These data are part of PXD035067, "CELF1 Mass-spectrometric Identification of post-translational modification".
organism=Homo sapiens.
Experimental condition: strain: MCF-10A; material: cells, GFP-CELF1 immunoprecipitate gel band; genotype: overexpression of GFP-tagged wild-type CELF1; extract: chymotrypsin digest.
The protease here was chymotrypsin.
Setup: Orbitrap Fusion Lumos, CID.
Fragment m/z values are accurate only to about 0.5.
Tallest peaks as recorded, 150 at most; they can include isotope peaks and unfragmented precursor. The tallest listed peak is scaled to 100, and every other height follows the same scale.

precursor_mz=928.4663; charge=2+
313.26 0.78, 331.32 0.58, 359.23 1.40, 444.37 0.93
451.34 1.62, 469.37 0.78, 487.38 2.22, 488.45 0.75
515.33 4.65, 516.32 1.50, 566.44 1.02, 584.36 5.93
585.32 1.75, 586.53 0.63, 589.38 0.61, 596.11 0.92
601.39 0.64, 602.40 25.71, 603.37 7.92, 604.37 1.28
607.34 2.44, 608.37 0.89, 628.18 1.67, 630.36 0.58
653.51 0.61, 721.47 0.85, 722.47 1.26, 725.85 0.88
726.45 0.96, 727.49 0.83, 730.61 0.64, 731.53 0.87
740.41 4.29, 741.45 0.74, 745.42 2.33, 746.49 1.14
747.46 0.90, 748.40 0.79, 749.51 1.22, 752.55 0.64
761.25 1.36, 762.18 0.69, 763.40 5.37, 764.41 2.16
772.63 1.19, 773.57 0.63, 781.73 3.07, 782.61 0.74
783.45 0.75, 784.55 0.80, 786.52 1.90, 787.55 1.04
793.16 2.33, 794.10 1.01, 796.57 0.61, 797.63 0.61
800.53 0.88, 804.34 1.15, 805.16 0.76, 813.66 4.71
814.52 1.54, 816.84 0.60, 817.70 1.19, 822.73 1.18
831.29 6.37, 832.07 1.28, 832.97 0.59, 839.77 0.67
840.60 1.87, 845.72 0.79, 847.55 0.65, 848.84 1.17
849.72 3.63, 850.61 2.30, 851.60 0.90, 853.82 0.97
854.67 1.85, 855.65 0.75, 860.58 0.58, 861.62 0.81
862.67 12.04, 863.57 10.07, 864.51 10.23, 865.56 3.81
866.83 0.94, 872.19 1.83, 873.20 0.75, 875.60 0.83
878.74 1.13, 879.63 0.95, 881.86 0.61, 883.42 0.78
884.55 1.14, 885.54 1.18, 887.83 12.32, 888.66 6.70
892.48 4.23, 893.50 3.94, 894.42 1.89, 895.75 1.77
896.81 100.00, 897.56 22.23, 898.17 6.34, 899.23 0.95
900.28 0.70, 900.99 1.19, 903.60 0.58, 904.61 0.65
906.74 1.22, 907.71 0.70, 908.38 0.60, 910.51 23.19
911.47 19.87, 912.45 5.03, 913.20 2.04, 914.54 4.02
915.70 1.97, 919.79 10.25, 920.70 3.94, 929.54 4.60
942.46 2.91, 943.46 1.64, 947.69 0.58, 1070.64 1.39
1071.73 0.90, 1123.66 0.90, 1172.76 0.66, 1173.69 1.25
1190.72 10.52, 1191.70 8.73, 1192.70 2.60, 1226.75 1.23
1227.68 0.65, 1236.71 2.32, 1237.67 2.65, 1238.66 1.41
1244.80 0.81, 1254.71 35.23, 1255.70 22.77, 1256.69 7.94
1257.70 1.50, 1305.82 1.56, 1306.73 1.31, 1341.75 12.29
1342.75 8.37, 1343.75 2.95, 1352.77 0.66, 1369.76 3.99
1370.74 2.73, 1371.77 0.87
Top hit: SALSKDPNEKRDHM[+15.9949]VL
How sure: very high
Modifications: oxidation on M14
Elemental formula: C77H130N24O27S
Calculated monoisotopic mass: 1854.9258 Da
Mass error: -4.2 ppm
Explained intensity: 29%
Protein: Green fluorescent protein (GFP, P42212)
Residues: 205-220
Organism: Aequorea victoria
Termini: one end was not made by the enzyme
Stretches of unproven order: S1-A2, S4-K5, P7-E9, K10-D12, H13-L16
Fragment ions:
ion	m/z
y4	515.33
y7	914.54
y10	1254.71
y11	1369.76
y13^2	793.16
y14^2	849.72
b5	487.38
b6	602.40
b9	942.46
b12	1341.75
y10-H2O	1236.71
y10-NH3	1237.67
b6-H2O	584.36
precursor-H2O^2	919.79
b5 isotope	488.45
y4 isotope	516.32
b6 isotope	603.37
y7 isotope	915.70
b9 isotope	943.46
y10-NH3 isotope	1238.66
y10 isotope	1255.70
b12 isotope	1342.75
y11 isotope	1370.74